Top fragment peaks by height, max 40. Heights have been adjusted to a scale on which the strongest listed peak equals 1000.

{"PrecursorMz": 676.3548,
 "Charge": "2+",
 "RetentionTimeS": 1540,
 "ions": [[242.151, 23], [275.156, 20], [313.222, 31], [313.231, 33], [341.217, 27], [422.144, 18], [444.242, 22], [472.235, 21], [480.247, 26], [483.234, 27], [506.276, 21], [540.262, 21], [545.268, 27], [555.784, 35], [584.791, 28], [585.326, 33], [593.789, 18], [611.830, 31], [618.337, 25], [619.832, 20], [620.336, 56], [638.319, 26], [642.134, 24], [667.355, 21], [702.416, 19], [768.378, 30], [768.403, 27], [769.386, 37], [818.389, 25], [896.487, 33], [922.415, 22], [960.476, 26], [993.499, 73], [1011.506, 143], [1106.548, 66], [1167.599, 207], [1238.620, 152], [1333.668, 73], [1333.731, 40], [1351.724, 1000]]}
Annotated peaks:
768.378  y_6
896.487  y_7 +K
1011.506  y_8 +D
555.784  y_9 2+ +V
1167.599  y_10 +G
1238.620  y_11 +A
242.151  b_3 +LAG
341.217  b_4 +V
480.247  b_9 2+
1106.548  b_10 +F
993.499  y_8-H2O
545.268  b_10-NH3 2+
667.355  prec-H2O 2+
Suggested sequence: LAGVDKTC[Carbamidomethyl]NFVK, 99%
Calculated monoisotopic mass: 1350.6966 Da | Precursor error: -1.1 ppm | Intensity explained: 33% | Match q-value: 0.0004 | Order not fixed by the main ion series: T7-N9, V11-K12

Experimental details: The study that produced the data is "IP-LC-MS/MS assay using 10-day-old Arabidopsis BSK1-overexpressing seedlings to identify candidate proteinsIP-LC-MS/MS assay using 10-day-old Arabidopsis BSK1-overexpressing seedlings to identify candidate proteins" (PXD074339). Organism of origin: Arabidopsis thaliana. Experimental condition: material: seedlings; time: 10 days; extract: anti-GFP immunoprecipitation. The protease here was trypsin. Acquisition details: instrument timsTOF Pro, fragmentation CID.